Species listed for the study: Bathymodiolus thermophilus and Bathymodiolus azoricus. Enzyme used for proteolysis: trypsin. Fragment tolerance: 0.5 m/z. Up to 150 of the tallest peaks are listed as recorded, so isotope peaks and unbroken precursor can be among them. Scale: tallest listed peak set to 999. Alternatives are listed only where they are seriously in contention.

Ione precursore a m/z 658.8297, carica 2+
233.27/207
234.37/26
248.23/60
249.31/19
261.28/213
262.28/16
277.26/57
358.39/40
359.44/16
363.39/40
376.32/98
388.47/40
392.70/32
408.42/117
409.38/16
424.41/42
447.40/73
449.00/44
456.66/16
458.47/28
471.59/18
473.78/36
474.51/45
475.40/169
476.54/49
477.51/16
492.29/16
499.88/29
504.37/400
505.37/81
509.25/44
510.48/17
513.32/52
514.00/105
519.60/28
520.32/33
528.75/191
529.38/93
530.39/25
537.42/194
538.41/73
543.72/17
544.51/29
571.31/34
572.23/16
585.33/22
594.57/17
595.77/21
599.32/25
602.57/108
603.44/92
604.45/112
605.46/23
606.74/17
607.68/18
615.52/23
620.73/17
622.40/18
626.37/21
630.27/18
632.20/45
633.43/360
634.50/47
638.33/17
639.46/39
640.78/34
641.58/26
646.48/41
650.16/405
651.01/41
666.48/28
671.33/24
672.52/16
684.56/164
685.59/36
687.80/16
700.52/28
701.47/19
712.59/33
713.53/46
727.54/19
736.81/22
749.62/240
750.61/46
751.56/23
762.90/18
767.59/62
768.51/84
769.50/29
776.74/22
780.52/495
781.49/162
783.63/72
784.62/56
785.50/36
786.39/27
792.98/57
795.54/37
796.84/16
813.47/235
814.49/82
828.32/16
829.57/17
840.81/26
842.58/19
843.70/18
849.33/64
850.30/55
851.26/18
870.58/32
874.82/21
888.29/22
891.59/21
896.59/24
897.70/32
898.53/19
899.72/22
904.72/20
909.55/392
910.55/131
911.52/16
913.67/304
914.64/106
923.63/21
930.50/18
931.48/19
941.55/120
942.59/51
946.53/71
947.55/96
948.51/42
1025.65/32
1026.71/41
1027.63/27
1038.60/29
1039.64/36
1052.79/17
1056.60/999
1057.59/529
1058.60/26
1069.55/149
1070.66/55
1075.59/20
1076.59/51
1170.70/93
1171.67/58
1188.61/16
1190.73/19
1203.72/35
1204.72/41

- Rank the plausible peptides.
  IFFEFEGAQTK
Estimated confidence: confident

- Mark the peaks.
  233.27 = a2, 248.23 = y2, 261.28 = b2, 376.32 = y3, 408.42 = b3, 409.38 = b3 isotope, 447.40 = y4, 504.37 = y5, 505.37 = y5 isotope, 537.42 = b4, 538.41 = b4 isotope, 602.57 = y10 2+, 633.43 = y6, 634.50 = y6 isotope, 650.16 = precursor-H2O 2+, 666.48 = b5-H2O, 684.56 = b5, 685.59 = b5 isotope, 780.52 = y7, 781.49 = y7 isotope, 795.54 = b6-H2O, 813.47 = b6, 814.49 = b6 isotope, 870.58 = b7, 891.59 = y8-H2O, 909.55 = y8, 910.55 = y8 isotope, 923.63 = b8-H2O, 941.55 = b8, 942.59 = b8 isotope, 1038.60 = y9-H2O, 1056.60 = y9, 1057.59 = y9 isotope, 1069.55 = b9, 1070.66 = b9 isotope, 1170.70 = b10, 1171.67 = b10 isotope, 1203.72 = y10

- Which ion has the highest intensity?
  m/z 1056.60: y9, the last 9 residues (FEFEGAQTK), charge 1+.

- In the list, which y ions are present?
  y2, y3, y4, y5, y6, y7, y8, y9 and y10.

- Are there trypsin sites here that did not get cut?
  The peptide contains none.